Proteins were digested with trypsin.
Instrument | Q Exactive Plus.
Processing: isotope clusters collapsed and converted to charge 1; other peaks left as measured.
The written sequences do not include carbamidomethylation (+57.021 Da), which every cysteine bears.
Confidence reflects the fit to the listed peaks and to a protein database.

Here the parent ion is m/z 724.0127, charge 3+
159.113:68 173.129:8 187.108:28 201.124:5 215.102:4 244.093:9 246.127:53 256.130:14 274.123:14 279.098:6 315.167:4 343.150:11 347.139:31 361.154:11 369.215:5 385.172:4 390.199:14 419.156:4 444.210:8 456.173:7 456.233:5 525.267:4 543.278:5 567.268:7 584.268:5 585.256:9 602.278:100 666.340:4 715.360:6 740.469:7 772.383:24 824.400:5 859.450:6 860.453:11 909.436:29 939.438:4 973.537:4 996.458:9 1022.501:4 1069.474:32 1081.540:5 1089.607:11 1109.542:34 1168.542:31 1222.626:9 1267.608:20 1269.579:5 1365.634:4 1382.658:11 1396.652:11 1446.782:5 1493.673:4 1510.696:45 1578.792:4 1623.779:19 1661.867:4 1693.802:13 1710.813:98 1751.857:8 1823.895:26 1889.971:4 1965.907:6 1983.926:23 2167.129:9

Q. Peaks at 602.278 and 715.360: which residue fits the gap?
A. With a residue mass of 113.084, leucine or isoleucine (L/I) matches the gap of 113.082.

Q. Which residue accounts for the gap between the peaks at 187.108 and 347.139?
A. Observed difference: 160.031. Matching residue: cysteine (C) with carbamidomethylation. Residue mass: 160.031.

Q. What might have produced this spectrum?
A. SVCISINEVVCHGIPDNEK
P(correct): 99%

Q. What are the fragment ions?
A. a2 = 159.113, int. IS-CO = 173.129, b2 = 187.108, int. IS = 201.124, int. NE = 244.093, int. CI-CO = 246.127, int. CI = 274.123, int. SIN = 315.167, b3 = 347.139, int. CIS = 361.154, y3 = 390.199, int. SINE = 444.210, int. PDNE = 456.173, y5-H2O = 584.268, y5-NH3 = 585.256, y5 = 602.278, y6 = 715.360, y7 = 772.383, b15-H2O++ = 824.400, y8 = 909.436, b17-NH3++ = 939.438, y9 = 1069.474, y10 = 1168.542, y11 = 1267.608, y12 = 1396.652, y13-NH3 = 1493.673, y13 = 1510.696, y14 = 1623.779, y15 = 1710.813, y16 = 1823.895, y17-H2O = 1965.907, y17 = 1983.926

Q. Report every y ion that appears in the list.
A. y3, y5, y6, y7, y8, y9, y10, y11, y12, y13, y14, y15, y16 and y17.

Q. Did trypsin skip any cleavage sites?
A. None were missed.